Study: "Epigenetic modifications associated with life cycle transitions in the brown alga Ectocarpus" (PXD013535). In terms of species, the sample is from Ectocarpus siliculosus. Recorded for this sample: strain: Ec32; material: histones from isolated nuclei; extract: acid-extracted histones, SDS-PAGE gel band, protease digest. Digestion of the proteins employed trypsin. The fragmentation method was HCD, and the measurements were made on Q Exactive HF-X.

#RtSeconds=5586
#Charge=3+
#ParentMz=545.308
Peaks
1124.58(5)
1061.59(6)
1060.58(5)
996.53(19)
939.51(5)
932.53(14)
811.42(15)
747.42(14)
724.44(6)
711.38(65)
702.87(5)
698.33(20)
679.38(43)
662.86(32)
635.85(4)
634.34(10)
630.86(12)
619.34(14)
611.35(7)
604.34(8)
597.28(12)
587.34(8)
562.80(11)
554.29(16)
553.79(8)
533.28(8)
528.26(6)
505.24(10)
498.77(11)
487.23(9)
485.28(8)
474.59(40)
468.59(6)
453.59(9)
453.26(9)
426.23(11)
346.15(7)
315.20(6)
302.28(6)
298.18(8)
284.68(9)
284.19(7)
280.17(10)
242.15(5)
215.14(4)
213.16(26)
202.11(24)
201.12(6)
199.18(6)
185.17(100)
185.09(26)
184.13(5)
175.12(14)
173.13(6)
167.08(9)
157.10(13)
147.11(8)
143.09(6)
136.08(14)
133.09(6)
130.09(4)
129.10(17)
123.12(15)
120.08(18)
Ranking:
#1 VIPSLQGKLTGM[Oxidation]AFR	99%
Formula: C73H124N20O20S
Calculated mass: 1632.9021 Da
Bonds covered: 10 of 14
Protein: Glyceraldehyde-3-phosphate dehydrogenase (GAP, D7FSU9)
Precursor neutral mass: 1632.902 Da
Order not fixed by the main ion series: V1-I2, G11-F14
Peaks accounted for:
- 175.12: y1
- 597.28: y5
- 698.33: y6
- 811.42: y7
- 939.51: y8
- 996.53: y9
- 498.77: y9^2
- 1124.58: y10
- 562.80: y10^2
- 619.34: y11^2
- 662.86: y12^2
- 711.38: y13^2
- 474.59: y13^3
- 213.16: b2
- 533.28: y5-64
- 747.42: y7-64
- 932.53: y9-64
- 553.79: y10-18^2
- 554.29: y10-17^2
- 587.34: y11-64^2
- 630.86: y12-64^2
- 679.38: y13-64^2
- 702.87: y13-17^2
- 185.17: a2
- 157.10: int(PS-28)
- 167.08: int(PS-18)
- 173.13: int(SL-28)
- 185.09: int(PS)
- 201.12: int(SL)
- 215.14: int(LT)
- 242.15: int(LQ)
- 280.17: int(IPS-18)
- 298.18: int(IPS)
- 611.35: int(PSLQGK)
- 120.08: immonium F